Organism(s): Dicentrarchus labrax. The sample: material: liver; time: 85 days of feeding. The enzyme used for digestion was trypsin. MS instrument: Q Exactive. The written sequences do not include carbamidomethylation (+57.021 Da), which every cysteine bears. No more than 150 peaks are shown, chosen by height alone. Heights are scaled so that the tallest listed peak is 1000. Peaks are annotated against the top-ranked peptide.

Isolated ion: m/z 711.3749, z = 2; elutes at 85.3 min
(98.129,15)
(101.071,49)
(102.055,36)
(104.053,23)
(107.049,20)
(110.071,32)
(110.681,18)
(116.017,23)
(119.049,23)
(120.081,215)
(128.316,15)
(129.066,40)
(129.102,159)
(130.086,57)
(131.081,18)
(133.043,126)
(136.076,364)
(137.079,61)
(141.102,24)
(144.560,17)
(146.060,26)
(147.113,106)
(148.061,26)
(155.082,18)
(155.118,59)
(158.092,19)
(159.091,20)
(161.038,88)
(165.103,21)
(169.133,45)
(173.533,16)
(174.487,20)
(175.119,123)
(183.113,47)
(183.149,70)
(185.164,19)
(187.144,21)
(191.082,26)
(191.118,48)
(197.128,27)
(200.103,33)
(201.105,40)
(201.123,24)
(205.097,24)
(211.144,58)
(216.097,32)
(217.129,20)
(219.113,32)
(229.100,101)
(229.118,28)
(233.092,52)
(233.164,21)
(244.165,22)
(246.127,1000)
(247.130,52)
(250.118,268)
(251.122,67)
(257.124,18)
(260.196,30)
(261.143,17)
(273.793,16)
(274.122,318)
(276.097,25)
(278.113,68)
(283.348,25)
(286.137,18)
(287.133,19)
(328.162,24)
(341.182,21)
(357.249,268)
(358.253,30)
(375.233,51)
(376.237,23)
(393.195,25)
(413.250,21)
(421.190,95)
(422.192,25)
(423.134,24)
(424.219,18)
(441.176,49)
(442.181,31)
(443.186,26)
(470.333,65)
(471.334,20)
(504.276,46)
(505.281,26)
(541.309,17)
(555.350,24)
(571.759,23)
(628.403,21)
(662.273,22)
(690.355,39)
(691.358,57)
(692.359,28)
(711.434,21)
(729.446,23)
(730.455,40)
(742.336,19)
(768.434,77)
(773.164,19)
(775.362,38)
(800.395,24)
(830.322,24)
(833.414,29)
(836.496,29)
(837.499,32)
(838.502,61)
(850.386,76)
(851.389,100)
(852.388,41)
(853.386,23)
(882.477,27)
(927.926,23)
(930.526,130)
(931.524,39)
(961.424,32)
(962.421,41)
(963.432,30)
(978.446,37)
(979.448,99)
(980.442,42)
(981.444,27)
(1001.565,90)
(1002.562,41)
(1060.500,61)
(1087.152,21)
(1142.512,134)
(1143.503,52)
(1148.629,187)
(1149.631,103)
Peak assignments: 147.113 y1, 260.196 y2, 357.249 y3, 470.333 y4, 628.403 y6, 729.446 y7, 930.526 y9, 1001.565 y10, 1148.629 y11, 274.122 b2, 421.190 b3, 129.102 y1-H2O, 130.086 y1-NH3, 133.043 a1, 246.127 a2, 393.195 a3, 183.149 int. LP-CO, 191.118 int. FA-CO, 211.144 int. LP, 216.097 int. NT, 219.113 int. FA, 120.081 imm. F, 247.130 a2 M+1, 358.253 y3 M+1, 422.192 b3 M+1, 471.334 y4 M+1, 931.524 y9 M+1, 1002.562 y10 M+1, 1149.631 y11 M+1
Best candidate: CIFASNTSALPIK, secure
Elemental formula: C63H104N16O19S; Theoretical neutral mass: 1420.7384 Da; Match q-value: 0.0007; Order taken from the database: C1-I2, S5-N6, S8-A9